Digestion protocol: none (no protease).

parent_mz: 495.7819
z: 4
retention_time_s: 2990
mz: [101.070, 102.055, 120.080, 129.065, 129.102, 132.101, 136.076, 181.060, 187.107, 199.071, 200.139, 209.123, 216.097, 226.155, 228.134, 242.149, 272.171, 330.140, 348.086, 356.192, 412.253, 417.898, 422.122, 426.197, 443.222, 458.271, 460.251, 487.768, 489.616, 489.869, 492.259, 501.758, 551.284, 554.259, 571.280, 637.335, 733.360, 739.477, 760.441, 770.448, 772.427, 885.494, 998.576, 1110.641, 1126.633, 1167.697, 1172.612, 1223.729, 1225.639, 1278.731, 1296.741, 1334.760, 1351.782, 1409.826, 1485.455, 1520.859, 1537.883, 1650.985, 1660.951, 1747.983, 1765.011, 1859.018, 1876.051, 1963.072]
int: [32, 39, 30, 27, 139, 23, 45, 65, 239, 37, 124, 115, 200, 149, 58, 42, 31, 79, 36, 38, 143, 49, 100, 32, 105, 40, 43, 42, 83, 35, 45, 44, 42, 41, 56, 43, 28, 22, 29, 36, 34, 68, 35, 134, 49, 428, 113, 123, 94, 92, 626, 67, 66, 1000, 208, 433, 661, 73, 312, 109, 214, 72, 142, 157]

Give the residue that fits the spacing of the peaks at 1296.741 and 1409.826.
The gap amounts to 113.085; the matching residue is leucine or isoleucine (L/I) at residue mass 113.084.

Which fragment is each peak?
187.11 = y2 +PA | 412.25 = y4 +PK | 1167.70 = y10 | 1296.74 = y11 +E | 1409.83 = y12 +L | 1537.88 = y13 +Q | 1765.01 = y15 +NL | 216.10 = b2 +SQ | 330.14 = b3 +N | 443.22 = b4 +L | 571.28 = b5 +Q | 1278.73 = y11-H2O | 1520.86 = y13-NH3 | 760.44 = y13-H2O²⁺ | 1747.98 = y15-NH3 | 1876.05 = y16-NH3 | 199.07 = b2-NH3 | 426.20 = b4-NH3 | 554.26 = b5-NH3 | 200.14 = int. NL-CO | 226.16 = int. PK | 228.13 = int. NL | 242.15 = int. LQ | 356.19 = int. QNL | 101.07 = immonium Q | 102.06 = immonium E

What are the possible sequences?
SQNLQLENLRMKLPKPA
P(correct): 99%

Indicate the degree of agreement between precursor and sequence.
The calculated m/z is 495.7819, so the error is -0.1 ppm.

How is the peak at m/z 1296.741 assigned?
The signal at m/z 1296.741 corresponds to y11, namely the last 11 residues (ENLRMKLPKPA), charge 1+.

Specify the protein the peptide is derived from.
Ia antigen-associated invariant chain (CD74, A0A3Q1MEG8), residues 69 to 85 (not unique: other genes encoding it, 1).

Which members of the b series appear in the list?
b2, b3, b4 and b5.